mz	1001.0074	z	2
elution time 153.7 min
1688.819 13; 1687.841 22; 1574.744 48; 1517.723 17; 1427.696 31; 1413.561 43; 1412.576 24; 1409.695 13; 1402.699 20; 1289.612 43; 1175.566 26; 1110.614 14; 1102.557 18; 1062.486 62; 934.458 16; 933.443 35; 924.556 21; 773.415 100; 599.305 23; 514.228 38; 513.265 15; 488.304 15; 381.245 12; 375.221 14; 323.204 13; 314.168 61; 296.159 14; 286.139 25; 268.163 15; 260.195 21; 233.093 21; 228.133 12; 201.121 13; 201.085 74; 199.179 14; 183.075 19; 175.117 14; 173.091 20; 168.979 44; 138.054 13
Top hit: Q[+0.9840]AIIGDINIEC[+57.0215]PGMLDLK
Posterior probability: 0.99
Formula: C86H145N21O29S2
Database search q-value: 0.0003
Peak annotations:
  173.091 a2
  183.075 b2-H2O
  201.085 b2
  228.133 internal IN
  260.195 y2
  286.139 internal IGD
  296.159 b3-H2O
  314.168 b3
  375.221 y3
  488.304 y4
  514.228 internal PGMLD
  773.415 y7
  933.443 y8
  1062.486 y9
  1175.566 y10
  1289.612 y11
  1402.699 y12
  1517.723 y13
  1574.744 y14

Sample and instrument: Species listed for the study: Macaca mulatta and Rattus norvegicus. Experimental condition: material: dorsolateral prefrontal cortex; time: 15.5 years of age; age group: young; extract: heat-stable fraction, total lysate (unenriched). Enzymatic digestion was performed using trypsin. Acquisition instrument: Q Exactive.